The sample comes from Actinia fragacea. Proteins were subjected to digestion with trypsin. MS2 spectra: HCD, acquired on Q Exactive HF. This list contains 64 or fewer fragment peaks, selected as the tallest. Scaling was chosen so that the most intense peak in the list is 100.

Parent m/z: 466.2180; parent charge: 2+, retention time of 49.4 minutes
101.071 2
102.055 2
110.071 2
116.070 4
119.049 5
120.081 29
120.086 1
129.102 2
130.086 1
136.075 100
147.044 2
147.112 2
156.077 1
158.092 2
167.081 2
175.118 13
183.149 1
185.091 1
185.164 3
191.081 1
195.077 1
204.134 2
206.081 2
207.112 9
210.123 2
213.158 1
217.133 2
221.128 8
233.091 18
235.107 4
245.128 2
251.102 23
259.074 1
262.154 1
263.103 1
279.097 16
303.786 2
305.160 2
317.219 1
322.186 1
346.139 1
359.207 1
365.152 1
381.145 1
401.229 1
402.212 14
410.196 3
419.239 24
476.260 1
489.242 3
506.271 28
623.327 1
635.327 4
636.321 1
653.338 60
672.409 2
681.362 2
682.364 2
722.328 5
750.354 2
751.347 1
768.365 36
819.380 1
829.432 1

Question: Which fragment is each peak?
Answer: 175.118 -> y1 | 322.186 -> y2 | 419.239 -> y3 | 506.271 -> y4 | 653.338 -> y5 | 768.365 -> y6 | 279.097 -> b2 | 158.092 -> y1-NH3 | 305.160 -> y2-NH3 | 401.229 -> y3-H2O | 402.212 -> y3-NH3 | 489.242 -> y4-NH3 | 245.128 -> y4-NH3^2 | 635.327 -> y5-H2O | 750.354 -> y6-H2O | 251.102 -> a2 | 167.081 -> internal SP-H2O | 185.091 -> internal SP | 207.112 -> internal FS-CO | 235.107 -> internal FS | 263.103 -> internal DF | 120.081 -> imm. F | 136.075 -> imm. Y

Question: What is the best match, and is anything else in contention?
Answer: YDFSPFR
Est. probability: 99%

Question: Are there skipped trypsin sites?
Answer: No missed cleavages.